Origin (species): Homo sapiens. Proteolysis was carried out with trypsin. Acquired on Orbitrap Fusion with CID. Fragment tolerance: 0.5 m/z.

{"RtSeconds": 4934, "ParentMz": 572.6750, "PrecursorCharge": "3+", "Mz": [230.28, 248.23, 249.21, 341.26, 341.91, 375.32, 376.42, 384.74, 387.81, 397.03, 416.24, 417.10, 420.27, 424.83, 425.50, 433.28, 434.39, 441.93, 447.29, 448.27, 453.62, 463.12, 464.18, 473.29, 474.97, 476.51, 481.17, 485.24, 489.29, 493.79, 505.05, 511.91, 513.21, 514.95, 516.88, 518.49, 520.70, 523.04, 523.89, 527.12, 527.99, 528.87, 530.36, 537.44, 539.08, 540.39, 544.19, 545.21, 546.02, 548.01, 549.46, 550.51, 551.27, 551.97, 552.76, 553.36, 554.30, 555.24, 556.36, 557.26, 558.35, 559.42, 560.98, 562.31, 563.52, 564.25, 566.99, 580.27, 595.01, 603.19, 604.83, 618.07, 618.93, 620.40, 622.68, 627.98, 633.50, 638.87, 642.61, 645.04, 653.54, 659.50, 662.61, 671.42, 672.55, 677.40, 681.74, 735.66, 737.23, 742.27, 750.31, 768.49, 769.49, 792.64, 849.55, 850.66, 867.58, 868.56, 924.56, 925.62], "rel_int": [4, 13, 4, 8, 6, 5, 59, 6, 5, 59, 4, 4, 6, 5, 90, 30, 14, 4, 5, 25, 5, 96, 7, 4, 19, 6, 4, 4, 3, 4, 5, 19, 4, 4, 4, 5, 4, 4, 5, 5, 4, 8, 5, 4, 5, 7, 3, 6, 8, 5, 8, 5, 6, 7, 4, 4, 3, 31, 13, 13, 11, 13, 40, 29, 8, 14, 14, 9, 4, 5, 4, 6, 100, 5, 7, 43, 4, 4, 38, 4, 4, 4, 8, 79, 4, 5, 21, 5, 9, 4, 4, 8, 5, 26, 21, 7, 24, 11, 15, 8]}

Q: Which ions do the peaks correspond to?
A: 376.42 [y1], 433.28 [y2], 580.27 [y3], 792.64 [y5], 849.55 [y6], 425.50 [y6++], 474.97 [y7++], 768.49 [b5], 867.58 [b6], 924.56 [b7], 463.12 [b7++], 642.61 [b10++], 566.99 [precursor-H2O+++], 769.49 [b5 13C], 850.66 [y6 13C], 868.56 [b6 13C], 925.62 [b7 13C]

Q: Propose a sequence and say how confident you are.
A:
1) (tmt)-APLK(ac)SVGPDFGK(tmt) 0.99

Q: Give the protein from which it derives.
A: DNA-dependent protein kinase catalytic subunit (PRKDC, P78527), residues 2691 to 2702.

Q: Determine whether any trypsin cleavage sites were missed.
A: The peptide contains none.

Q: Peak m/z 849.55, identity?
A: The annotation at m/z 849.55 is y6, which stands for the last 6 residues (GPDFGK), charge 1+.

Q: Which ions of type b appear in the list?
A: b5, b6, b7 and b10.